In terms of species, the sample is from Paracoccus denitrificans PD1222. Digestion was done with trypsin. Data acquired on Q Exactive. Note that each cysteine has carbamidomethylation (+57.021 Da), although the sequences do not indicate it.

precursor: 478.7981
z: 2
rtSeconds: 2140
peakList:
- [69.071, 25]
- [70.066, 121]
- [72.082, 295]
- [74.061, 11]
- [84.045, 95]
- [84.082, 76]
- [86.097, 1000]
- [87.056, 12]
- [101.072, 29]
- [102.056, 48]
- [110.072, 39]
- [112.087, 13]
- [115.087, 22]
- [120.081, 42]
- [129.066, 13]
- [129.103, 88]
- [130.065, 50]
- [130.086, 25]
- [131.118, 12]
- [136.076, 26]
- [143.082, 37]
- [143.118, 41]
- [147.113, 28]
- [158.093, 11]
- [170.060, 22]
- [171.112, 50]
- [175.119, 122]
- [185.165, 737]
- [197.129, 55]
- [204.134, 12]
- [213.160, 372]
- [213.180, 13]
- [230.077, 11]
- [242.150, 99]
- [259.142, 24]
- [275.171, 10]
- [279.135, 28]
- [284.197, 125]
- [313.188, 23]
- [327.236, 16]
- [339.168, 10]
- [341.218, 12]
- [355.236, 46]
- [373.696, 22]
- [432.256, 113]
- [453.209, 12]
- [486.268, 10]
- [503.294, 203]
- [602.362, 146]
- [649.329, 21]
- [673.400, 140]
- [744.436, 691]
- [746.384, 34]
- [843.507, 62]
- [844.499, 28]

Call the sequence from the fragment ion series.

From precursor m/z 478.7981 and charge 2+, the neutral mass comes to 955.582 Da.

y ladder, read from the C-terminal end, beginning with water plus a proton (19.018):
y1 175.119: +156.101 = R
y ion 432.256: +257.137 = possibly E + K, or R + T (order not shown)
y ion 503.294: +71.038 = A
y ion 602.362: +99.068 = V
y ion 673.400: +71.038 = A
y ion 744.436: +71.036 = A
y ion 843.507: +99.071 = V
End of the y ladder to MH+: 113.08 = L/I

Take a proton (1.007) as the start and read the b series from the N-terminus:
b2 213.160: +212.153 = possibly L/I + V (order not shown)
b3 284.197: +71.037 = A
b4 355.236: +71.039 = A

That gives LVAAVA<257.137>R; these steps do not settle the rest. L = Leu or Ile.

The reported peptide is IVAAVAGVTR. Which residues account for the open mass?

Gap 257.137 -> GVT (257.138)
Calculated mass 955.581 Da; observed 955.582 Da.

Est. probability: 99%
Marked peaks: 72.082 Imm-V, 74.061 Imm-T, 86.097 Imm-L/I, 101.072 int(AG-CO), 112.087 Imm-R-NH3, 115.087 int(AA-CO), 129.066 int(AG), 143.082 int(AA), 143.118 int(VA-CO), 158.093 y1-NH3+, 171.112 int(VA), 175.119 y1+, 185.165 a2+, 213.160 b2+, 242.150 int(VAA), 259.142 y2-NH3+, 284.197 b3+, 313.188 int(AAVA), 341.218 int(VAAV), 355.236 b4+, 432.256 y4+, 486.268 y5-NH3+, 503.294 y5+, 602.362 y6+, 673.400 y7+, 744.436 y8+, 843.507 y9+